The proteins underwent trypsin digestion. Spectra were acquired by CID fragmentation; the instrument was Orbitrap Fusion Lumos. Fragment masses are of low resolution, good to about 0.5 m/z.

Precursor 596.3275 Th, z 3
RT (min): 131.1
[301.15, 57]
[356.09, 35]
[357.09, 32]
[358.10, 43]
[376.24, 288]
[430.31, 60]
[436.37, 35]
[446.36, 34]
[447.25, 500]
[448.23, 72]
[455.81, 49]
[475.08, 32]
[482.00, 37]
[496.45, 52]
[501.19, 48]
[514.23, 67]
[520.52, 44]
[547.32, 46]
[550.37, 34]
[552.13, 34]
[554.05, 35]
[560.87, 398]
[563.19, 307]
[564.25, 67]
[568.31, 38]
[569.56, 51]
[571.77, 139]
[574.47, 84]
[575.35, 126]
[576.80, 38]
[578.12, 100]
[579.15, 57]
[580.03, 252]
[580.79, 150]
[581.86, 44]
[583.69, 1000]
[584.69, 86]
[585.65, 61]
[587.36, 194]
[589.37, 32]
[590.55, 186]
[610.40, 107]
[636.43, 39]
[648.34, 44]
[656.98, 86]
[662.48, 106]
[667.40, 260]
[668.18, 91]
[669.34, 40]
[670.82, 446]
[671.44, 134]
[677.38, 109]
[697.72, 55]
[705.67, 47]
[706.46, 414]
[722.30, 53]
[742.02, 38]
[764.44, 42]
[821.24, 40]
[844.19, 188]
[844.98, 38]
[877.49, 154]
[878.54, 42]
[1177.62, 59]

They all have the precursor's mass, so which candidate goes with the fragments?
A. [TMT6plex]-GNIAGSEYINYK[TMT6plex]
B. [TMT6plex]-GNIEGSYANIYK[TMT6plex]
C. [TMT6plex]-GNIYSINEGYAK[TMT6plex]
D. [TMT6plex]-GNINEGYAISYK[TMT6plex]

Candidate C. Matches among the b and y ions: 3 for A, 3 for B, 10 for C and 3 for D.

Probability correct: 0.99
What each peak is: 376.24: y1, 447.25: y2, 448.23: y2 isotope, 455.81: y6++, 514.23: b3, 560.87: b8++, 589.37: b9++, 590.55: precursor-H2O+++, 610.40: y3, 667.40: y4, 670.82: b10++, 677.38: b4, 706.46: b11++, 764.44: b5, 877.49: b6, 878.54: b6 isotope, 1177.62: b9